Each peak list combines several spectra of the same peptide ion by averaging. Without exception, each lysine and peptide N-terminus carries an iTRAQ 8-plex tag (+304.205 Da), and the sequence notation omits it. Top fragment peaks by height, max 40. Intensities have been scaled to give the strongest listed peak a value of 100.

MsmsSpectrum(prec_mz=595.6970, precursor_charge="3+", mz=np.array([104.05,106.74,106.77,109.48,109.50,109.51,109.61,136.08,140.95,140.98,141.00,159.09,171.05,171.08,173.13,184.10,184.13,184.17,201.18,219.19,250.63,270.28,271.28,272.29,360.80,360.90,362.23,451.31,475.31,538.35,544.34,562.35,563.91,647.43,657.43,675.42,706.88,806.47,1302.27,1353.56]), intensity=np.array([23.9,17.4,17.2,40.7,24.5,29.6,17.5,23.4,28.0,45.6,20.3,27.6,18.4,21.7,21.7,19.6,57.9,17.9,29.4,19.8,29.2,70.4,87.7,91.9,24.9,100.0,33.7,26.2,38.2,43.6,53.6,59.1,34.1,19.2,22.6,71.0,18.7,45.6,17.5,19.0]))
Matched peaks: 451.31 (y1+), 538.35 (y2+), 362.23 (b1+), 475.31 (b2+), 562.35 (b3+), 675.42 (b4+), 806.47 (b5+), 544.34 (b3-H2O+), 647.43 (a4+), 104.05 (imm(M))
Peptide: GLSLMLQSISK [99%]
PTMs: only the fixed ones; Backbone bonds with an ion: 7 of 10; Protein's organism: Arabidopsis thaliana

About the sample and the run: Species of origin: Arabidopsis thaliana. Which fragmentation method? HCD.